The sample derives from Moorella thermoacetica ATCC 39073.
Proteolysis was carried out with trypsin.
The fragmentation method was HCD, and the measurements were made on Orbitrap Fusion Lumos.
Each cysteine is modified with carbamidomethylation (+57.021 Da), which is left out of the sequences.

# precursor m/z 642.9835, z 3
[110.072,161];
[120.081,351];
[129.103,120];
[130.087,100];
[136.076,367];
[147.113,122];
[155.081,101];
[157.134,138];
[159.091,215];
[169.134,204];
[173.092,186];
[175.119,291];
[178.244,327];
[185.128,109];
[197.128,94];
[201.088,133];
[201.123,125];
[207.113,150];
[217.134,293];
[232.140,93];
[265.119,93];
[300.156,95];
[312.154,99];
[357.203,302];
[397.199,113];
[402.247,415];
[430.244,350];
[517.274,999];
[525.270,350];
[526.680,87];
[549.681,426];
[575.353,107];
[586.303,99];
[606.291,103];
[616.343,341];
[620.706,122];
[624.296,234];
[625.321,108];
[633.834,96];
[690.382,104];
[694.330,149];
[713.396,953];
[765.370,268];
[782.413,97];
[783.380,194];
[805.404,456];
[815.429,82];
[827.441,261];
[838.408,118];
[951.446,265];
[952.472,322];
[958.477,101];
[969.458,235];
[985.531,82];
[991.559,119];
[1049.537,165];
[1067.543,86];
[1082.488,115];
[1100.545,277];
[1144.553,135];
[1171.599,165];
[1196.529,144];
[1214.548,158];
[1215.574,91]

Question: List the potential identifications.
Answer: EAFLNHAWMNPVDAVGR - 0.99

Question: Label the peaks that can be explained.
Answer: 175.12 [y1 +R], 232.14 [y2 +G], 402.25 [y4 +AV], 517.27 [y5 +D], 616.34 [y6 +V], 713.40 [y7 +P], 357.20 [y7²⁺], 827.44 [y8 +N], 958.48 [y9 +M], 1144.55 [y10 +W], 201.09 [b2 +EA], 783.38 [b7], 969.46 [b8 +W], 1214.55 [b10 +MN], 694.33 [b6-H2O], 765.37 [b7-H2O], 951.45 [b8-H2O], 1082.49 [b9-H2O], 1196.53 [b10-H2O], 173.09 [a2], 169.13 [PV-CO internal], 197.13 [PV internal], 312.15 [PVD internal], 110.07 [imm(H)], 120.08 [imm(F)], 159.09 [imm(W)]

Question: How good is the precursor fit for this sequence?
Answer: The theoretical value, m/z 642.9808, yields a relative error of +4.2 ppm.

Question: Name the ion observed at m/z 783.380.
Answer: The ion b7 accounts for m/z 783.380: the first 7 residues (EAFLNHA), charge 1+.

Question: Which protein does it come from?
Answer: Trimethylamine-N-oxide reductase (Cytochrome c) (Moth_1389, Q2RIN7), residues 744 to 760.

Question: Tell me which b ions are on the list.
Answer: b2, b7, b8 and b10.